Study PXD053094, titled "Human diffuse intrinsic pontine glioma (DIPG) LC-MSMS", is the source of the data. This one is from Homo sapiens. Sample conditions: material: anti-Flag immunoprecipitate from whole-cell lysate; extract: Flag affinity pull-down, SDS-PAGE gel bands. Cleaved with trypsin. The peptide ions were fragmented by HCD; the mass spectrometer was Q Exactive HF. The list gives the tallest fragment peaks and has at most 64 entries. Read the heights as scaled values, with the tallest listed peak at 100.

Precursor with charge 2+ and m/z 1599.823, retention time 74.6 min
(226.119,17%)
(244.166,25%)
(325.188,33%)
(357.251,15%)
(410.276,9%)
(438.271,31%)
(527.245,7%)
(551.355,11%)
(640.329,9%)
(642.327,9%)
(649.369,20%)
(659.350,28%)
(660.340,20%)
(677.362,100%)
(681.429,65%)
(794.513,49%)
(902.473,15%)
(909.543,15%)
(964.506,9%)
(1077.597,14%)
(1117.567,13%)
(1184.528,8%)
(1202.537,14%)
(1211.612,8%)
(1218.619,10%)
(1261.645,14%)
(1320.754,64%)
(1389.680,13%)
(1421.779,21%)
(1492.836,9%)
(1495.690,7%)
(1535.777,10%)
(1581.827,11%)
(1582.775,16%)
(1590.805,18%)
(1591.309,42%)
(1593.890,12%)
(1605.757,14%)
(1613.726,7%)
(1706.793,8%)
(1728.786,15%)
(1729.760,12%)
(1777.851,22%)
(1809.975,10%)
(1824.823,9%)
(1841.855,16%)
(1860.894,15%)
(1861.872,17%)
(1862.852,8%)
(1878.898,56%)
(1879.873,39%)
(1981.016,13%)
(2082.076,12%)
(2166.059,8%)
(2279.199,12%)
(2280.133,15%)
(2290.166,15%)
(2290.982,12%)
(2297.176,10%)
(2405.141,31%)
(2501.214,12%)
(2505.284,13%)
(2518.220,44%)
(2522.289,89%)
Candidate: KFSNSIPQSQTGNSETATPTNVDLPQVIPK
Estimated probability: 99%
Formula: C138H224N38O49
Theoretical neutral mass: 3197.6204 Da
Explained intensity: 80%
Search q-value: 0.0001
Source protein: 28S rRNA (cytosine(4447)-C(5))-methyltransferase (NOP2, P46087)
Location: 586-615
Species: Homo sapiens
Observed mass: 3197.631 Da
Ions assigned:
  244.166 y2
  357.251 y3
  681.429 y6
  794.513 y7
  909.543 y8
  1320.754 y12
  1421.779 y13
  1492.836 y14
  1593.890 y15
  1809.975 y17
  1981.016 y19
  2082.076 y20
  2297.176 y22
  2522.289 y24
  1261.645 y24²⁺
  1535.777 y29²⁺
  677.362 b6
  902.473 b8
  1117.567 b10
  1218.619 b11
  1389.680 b13
  1605.757 b15
  1706.793 b16
  1777.851 b17
  1878.898 b18
  2405.141 b23
  2518.220 b24
  2280.133 y22-NH3
  2505.284 y24-NH3
  659.350 b6-H2O
  660.340 b6-NH3
  1860.894 b18-H2O
  1861.872 b18-NH3
  2501.214 b24-NH3
  649.369 a6
  1590.805 prec-H2O²⁺
  1591.309 prec-NH3²⁺
  226.119 int PQ
  325.188 int PQV
  438.271 int LPQV
  527.245 int PTNVD
  640.329 int PTNVDL